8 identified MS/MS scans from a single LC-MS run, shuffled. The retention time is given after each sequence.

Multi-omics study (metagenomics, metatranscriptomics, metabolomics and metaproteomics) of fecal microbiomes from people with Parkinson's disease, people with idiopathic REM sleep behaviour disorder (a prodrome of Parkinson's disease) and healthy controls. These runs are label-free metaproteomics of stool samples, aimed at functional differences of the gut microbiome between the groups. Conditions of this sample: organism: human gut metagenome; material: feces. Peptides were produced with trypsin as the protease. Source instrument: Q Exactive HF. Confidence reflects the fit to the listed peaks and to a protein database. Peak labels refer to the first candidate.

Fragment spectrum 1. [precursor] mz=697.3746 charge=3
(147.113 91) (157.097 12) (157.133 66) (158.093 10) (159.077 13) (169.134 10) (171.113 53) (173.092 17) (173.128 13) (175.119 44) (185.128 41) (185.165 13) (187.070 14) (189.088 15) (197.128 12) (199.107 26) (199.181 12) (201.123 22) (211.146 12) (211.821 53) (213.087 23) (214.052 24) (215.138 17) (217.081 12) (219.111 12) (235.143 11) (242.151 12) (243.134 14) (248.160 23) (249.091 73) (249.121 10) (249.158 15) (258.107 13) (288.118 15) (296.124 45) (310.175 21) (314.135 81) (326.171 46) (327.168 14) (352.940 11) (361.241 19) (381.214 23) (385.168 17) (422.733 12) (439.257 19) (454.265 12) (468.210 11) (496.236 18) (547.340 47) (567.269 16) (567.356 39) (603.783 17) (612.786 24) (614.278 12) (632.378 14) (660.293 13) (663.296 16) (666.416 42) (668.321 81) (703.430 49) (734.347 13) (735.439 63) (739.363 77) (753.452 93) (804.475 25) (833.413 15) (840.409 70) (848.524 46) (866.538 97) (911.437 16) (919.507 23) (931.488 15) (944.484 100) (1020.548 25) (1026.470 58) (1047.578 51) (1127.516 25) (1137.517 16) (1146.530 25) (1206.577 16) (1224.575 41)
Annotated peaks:
147.11  y1
310.18  y2
381.21  y3
496.24  y4
567.27  y5
668.32  y6
739.36  y7
840.41  y8
911.44  y9
1026.47  y10
1127.52  y11
1224.58  y12
612.79  y12++
454.27  b4
567.36  b5
666.42  b6
753.45  b7
866.54  b8
1206.58  y12-H2O
603.78  y12-H2O++
735.44  b7-H2O
848.52  b8-H2O
1047.58  b10-NH3
159.08  internal DA-CO
171.11  internal PT-CO
173.09  internal AT
173.13  internal SI-CO
187.07  internal DA
189.09  internal TD-CO
199.11  internal PT
201.12  internal SI
211.15  internal IP
213.09  internal PD
217.08  internal TD
258.11  internal ADA
288.12  internal TDA
296.12  internal PTD-H2O
314.14  internal PTD
326.17  internal PDI
385.17  internal PTDA
439.26  internal PDIL
327.17  internal PDI M+1
Putative peptide: KPDILVSIPTDATATADAYK 99%
Recorded at 91.0 min

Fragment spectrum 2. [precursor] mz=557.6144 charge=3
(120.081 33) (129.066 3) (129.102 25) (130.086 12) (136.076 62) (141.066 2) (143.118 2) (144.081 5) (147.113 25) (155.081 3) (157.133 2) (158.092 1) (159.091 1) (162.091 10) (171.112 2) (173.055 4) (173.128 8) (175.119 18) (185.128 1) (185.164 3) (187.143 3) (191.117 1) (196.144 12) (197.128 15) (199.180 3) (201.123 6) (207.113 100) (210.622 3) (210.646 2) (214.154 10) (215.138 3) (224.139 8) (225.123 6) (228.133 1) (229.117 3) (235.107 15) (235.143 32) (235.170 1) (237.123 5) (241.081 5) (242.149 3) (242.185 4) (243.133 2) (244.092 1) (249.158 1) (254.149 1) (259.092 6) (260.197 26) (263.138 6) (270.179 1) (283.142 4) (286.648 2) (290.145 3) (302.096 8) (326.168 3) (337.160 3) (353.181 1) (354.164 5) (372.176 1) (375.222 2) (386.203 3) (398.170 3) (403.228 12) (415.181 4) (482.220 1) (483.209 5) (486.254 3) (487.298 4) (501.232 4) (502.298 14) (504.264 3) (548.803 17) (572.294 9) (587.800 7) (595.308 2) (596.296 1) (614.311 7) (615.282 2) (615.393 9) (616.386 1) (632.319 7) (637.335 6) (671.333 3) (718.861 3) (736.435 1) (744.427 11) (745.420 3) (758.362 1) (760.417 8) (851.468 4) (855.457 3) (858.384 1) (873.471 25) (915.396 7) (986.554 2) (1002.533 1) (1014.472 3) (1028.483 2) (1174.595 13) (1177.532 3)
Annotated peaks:
147.11  y1
260.20  y2
375.22  y3
504.26  y4
632.32  y5
760.42  y6
1002.53  y8
1174.60  y10
587.80  y10++
637.34  y11++
718.86  y12++
235.11  b2
398.17  b3
129.10  y1-H2O
130.09  y1-NH3
242.19  y2-H2O
486.25  y4-H2O
614.31  y5-H2O
207.11  a2
173.06  internal GD
201.12  internal DI-CO
215.14  internal EL-CO
225.12  internal EL-H2O
229.12  internal DI
235.14  internal YV-CO
243.13  internal EL
263.14  internal YV
302.10  internal GDE
386.20  internal KQE
415.18  internal GDEL
501.23  internal KQED
120.08  Imm-F
136.08  Imm-Y
Putative peptide: SFYVGDELKQEDIK 99%
Recorded at 74.2 min

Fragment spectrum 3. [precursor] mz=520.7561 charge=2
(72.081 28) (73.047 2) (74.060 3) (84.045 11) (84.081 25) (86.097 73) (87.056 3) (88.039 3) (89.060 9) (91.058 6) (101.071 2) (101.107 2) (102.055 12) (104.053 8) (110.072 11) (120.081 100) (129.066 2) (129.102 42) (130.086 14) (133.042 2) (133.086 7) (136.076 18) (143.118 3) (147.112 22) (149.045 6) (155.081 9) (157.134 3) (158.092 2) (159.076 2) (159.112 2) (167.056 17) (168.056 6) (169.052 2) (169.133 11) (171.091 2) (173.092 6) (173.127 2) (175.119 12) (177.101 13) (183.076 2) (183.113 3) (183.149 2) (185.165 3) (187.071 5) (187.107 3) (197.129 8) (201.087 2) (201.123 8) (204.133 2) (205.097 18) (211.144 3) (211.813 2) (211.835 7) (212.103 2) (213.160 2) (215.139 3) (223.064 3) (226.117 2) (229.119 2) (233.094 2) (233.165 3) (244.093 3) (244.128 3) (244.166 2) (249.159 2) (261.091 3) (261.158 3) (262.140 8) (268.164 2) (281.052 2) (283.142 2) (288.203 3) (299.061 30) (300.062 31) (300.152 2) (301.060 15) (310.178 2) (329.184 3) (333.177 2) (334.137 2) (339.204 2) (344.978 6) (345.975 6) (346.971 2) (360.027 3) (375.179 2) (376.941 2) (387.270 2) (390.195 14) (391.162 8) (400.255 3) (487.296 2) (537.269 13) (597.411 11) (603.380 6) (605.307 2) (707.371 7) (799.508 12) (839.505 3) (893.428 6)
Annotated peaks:
147.11  y1
262.14  y2
333.18  y3
390.20  y4
537.27  y5
707.37  y7
893.43  y9
205.10  b2
334.14  b3
391.16  b4
129.10  y1-H2O
130.09  y1-NH3
244.13  y2-H2O
177.10  a2
244.09  internal GEG
300.15  internal EGI
84.05  Imm-E-H2O
84.08  Imm-K-NH3
86.10  Imm-L/I
88.04  Imm-D
101.11  Imm-K
102.06  Imm-E
120.08  Imm-F
Putative peptide: FGEGIFGADK 99%
Recorded at 71.1 min

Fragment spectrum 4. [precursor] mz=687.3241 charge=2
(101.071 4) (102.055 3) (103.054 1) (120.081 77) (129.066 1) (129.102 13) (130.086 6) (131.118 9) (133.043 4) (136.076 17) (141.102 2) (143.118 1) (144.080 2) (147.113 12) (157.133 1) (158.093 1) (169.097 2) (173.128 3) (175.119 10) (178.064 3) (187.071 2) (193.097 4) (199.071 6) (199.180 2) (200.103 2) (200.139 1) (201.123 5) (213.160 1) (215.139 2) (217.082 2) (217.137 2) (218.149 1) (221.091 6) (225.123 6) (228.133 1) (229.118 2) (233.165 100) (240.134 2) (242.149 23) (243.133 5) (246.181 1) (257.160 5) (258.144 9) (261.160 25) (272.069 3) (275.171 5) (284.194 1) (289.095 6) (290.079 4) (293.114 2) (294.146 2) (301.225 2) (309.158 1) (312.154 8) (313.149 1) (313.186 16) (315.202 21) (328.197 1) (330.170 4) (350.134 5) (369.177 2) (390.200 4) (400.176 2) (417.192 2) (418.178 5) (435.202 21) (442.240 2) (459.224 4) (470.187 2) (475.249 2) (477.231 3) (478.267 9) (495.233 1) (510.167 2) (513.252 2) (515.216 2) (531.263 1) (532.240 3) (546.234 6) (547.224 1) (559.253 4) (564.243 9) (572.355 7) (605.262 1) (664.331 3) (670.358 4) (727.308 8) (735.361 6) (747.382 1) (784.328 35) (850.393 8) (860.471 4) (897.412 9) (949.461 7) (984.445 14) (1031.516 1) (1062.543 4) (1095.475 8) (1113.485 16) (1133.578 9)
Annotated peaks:
147.11  y1
275.17  y2
435.20  y3
564.24  y4
727.31  y5
784.33  y6
897.41  y7
984.45  y8
1113.49  y9
261.16  b2
390.20  b3
477.23  b4
129.10  y1-H2O
130.09  y1-NH3
257.16  y2-H2O
258.14  y2-NH3
417.19  y3-H2O
418.18  y3-NH3
546.23  y4-H2O
1095.48  y9-H2O
459.22  b4-H2O
233.17  a2
173.13  internal SL-CO
193.10  internal GY-CO
199.07  internal ES-H2O
201.12  internal SL
215.14  internal IE-CO
217.08  internal ES
221.09  internal GY
225.12  internal IE-H2O
243.13  internal IE
272.07  internal EC(+57.02)-H2O
289.10  internal C(+57.02)Q
290.08  internal EC(+57.02)
293.11  internal YE
312.15  internal IES-H2O
330.17  internal IES
350.13  internal GYE
510.17  internal GYEC(+57.02)
101.07  Imm-Q
102.06  Imm-E
120.08  Imm-F
133.04  Imm-C(cam)
136.08  Imm-Y
Putative peptide: FIESLGYEC(+57.02)QK 99%
Apparently also in the isolation window: IQALVDAGEYPAK/2 at m/z 687.87, with y2 218.15, b2 242.15, b3 313.19, y3 315.20, y4 478.27, y6 664.33, y7 735.36, y8 850.39, y9 949.46, y10 1062.54, y11 1133.58
Recorded at 64.4 min

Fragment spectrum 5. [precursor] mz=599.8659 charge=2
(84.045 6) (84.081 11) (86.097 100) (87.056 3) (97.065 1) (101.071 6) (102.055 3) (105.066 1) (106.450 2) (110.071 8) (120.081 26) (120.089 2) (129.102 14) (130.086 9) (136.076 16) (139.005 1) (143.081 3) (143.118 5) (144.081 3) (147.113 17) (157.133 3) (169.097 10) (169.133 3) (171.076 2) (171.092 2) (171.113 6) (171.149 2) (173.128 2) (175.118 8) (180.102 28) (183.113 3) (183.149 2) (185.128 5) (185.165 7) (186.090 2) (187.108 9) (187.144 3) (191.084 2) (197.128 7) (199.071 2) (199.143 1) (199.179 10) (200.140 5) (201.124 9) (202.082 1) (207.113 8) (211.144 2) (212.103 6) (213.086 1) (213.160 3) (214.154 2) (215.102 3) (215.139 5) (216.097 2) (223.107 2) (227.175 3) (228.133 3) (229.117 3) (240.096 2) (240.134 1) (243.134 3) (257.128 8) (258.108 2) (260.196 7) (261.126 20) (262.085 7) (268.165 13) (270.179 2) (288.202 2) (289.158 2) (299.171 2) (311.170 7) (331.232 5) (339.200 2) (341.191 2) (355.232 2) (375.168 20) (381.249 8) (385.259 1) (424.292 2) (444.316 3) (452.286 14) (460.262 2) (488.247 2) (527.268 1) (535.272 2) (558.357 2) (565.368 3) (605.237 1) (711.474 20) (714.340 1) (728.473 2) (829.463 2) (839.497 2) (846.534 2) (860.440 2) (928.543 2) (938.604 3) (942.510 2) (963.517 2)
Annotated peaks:
147.11  y1
260.20  y2
331.23  y3
444.32  y4
711.47  y7
938.60  y9
261.13  b2
375.17  b3
488.25  b4
129.10  y1-H2O
130.09  y1-NH3
197.13  b2-CH4SO
311.17  b3-CH4SO
460.26  a4
268.17  internal PAV
355.23  internal AVIA
381.25  internal IPAV
452.29  internal PAVIA
565.37  internal PAVIAI
84.08  Imm-K-NH3
86.10  Imm-L/I
87.06  Imm-N
Putative peptide: IM(+15.99)NIPAVIAIK 99%
Recorded at 86.8 min

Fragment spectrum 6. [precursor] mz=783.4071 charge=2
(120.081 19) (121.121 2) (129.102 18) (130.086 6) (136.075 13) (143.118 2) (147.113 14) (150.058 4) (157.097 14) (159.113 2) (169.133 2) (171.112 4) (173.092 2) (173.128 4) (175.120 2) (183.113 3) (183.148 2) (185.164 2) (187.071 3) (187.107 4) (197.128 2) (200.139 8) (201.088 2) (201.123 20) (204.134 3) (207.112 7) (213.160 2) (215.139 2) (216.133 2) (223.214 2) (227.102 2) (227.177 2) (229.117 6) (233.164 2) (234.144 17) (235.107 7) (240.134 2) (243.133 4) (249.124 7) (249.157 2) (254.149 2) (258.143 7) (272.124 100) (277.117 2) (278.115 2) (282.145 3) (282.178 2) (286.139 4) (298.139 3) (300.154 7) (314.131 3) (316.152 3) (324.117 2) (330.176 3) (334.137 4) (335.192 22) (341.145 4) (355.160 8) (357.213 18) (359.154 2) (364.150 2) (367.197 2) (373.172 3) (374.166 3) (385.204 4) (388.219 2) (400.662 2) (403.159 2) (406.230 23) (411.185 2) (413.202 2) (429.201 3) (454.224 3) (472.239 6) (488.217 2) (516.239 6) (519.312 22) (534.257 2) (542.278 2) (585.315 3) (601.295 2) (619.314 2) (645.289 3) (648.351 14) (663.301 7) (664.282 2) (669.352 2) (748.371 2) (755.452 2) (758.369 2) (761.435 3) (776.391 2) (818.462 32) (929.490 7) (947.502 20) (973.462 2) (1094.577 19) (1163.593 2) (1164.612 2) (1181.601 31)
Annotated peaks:
147.11  y1
234.14  y2
335.19  y3
406.23  y4
519.31  y5
648.35  y6
761.44  y7
818.46  y8
947.50  y9
1094.58  y10
1181.60  y11
157.10  b2
272.12  b3
385.20  b4
472.24  b5
619.31  b6
130.09  y1-NH3
216.13  y2-H2O
388.22  y4-H2O
929.49  y9-H2O
1163.59  y11-H2O
367.20  b4-H2O
454.22  b5-H2O
601.30  b6-H2O
129.10  a2
357.21  a4
143.12  internal GL-CO
171.11  internal GL
173.09  internal AT
173.13  internal LS-CO
183.11  internal LS-H2O
187.07  internal EG
201.12  internal LS
207.11  internal SF-CO
215.14  internal LE-CO
229.12  internal DL
235.11  internal SF
243.13  internal LE
249.12  internal FE-CO
277.12  internal FE
282.15  internal EGL-H2O
286.14  internal GDL
298.14  internal DLS-H2O
300.15  internal EGL
316.15  internal DLS
334.14  internal FEG
364.15  internal SFE
373.17  internal GDLS
429.20  internal EGLE
120.08  Imm-F
1164.61  y11-H2O M+1
Putative peptide: VGDLSFEGLELATSK 99%
Recorded at 100.7 min

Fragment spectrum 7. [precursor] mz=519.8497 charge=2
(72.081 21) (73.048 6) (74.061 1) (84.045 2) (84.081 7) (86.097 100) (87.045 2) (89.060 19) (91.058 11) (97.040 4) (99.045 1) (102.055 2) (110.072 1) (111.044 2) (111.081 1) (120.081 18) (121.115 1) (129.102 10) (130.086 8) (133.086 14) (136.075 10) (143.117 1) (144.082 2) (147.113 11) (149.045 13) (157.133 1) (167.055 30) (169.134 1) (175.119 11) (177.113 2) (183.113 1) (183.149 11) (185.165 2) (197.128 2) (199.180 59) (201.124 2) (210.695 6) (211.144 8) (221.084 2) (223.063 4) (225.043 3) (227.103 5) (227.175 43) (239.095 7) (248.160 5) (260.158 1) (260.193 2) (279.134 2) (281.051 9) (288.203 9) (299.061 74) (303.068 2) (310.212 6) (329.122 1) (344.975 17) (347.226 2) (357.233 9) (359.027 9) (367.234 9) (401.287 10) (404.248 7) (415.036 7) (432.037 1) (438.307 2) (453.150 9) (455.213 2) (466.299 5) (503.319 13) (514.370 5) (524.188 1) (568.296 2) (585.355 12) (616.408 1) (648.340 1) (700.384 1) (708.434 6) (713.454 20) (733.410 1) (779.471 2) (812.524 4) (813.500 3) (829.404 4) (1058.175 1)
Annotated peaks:
147.11  y1
248.16  y2
347.23  y3
404.25  y4
503.32  y5
616.41  y6
713.45  y7
357.23  y7++
812.52  y8
227.18  b2
129.10  y1-H2O
130.09  y1-NH3
199.18  a2
169.13  internal VP-CO
183.11  internal VT-H2O
183.15  internal PI-CO
197.13  internal VP
201.12  internal VT
211.14  internal PI
310.21  internal IVP
367.23  internal PIVG
466.30  internal PIVGV
72.08  Imm-V
74.06  Imm-T
84.08  Imm-K-NH3
86.10  Imm-L/I
Putative peptide: IIVPIVGVTK 99%
Recorded at 85.9 min

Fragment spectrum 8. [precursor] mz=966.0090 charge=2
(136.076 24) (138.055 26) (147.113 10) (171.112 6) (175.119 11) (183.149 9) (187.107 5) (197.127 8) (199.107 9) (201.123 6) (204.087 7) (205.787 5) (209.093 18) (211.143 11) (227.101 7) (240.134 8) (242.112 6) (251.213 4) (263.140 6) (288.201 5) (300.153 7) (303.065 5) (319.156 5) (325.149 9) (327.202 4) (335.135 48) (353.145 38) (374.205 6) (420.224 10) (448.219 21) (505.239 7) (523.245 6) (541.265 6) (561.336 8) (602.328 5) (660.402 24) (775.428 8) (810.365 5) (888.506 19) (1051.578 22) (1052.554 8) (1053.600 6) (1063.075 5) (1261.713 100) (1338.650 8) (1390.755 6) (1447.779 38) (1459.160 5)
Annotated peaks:
175.12  y1
288.20  y2
561.34  y5
660.40  y6
775.43  y7
888.51  y8
1051.58  y9
1261.71  y11
1390.76  y12
1447.78  y13
227.10  b2
541.27  b6
209.09  b2-H2O
353.15  b4-H2O
523.25  b6-H2O
199.11  a2
171.11  internal LG
183.15  internal PL-CO
201.12  internal SL
211.14  internal PL
242.11  internal PGS
300.15  internal LGE
374.21  internal PLY
136.08  Imm-Y
Putative peptide: EPGSLGEPLYLDVATTLR 99%
Recorded at 113.1 min